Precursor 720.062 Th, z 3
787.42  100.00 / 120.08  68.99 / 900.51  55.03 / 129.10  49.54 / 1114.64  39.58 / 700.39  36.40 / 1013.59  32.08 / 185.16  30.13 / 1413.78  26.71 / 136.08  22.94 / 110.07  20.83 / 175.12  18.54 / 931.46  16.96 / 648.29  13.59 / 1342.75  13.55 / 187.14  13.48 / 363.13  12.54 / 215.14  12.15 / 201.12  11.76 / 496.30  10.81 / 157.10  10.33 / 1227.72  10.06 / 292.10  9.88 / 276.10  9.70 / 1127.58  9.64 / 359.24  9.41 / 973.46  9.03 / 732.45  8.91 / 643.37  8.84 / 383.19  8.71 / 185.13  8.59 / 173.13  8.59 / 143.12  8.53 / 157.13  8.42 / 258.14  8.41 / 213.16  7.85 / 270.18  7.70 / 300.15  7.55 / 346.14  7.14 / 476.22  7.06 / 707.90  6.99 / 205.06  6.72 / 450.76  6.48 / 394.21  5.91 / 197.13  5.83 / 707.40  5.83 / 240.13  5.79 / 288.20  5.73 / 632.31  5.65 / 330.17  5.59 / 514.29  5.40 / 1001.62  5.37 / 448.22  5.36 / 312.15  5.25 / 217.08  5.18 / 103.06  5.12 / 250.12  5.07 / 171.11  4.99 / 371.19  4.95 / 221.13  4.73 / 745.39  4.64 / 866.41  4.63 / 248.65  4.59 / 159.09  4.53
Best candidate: VGLSGM[Oxidation]AIADITLLSGFHALR - secure
PTMs: oxidation on M6
Share of listed intensity explained: 82%
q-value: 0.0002
Neutral mass: 2157.164 Da
Order taken from the database: V1-G2, S4-A7
Peak annotations:
110.07  immonium H
120.08  immonium F
129.10  a2
143.12  GL-CO internal
157.10  b2
157.13  AI-CO internal
171.11  GL internal
173.13  LS-CO internal
175.12  y1
185.13  AI internal
187.14  IT-CO internal
197.13  IT-H2O internal
201.12  LS internal
205.06  GM[Oxidation] internal
215.14  IT internal
240.13  GLS-H2O internal
248.65  y4++
258.14  GLS internal
270.18  b3
276.10  GM[Oxidation]A internal
288.20  y2
292.10  SGM[Oxidation] internal
300.15  IAD internal
312.15  DIT-H2O internal
330.17  DIT internal
359.24  y3
363.13  SGM[Oxidation]A internal
371.19  AIAD internal
394.21  y7++
450.76  y8++
496.30  y4
632.31  b7
643.37  y5
700.39  y6
707.40  y13++
707.90  y13++ isotope
745.39  b8
787.42  y7
900.51  y8
931.46  b10
1013.59  y9
1114.64  y10
1127.58  b12-H2O
1227.72  y11
1342.75  y12
1413.78  y13

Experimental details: The protease used was trypsin. Spectra were acquired on Q Exactive HF-X.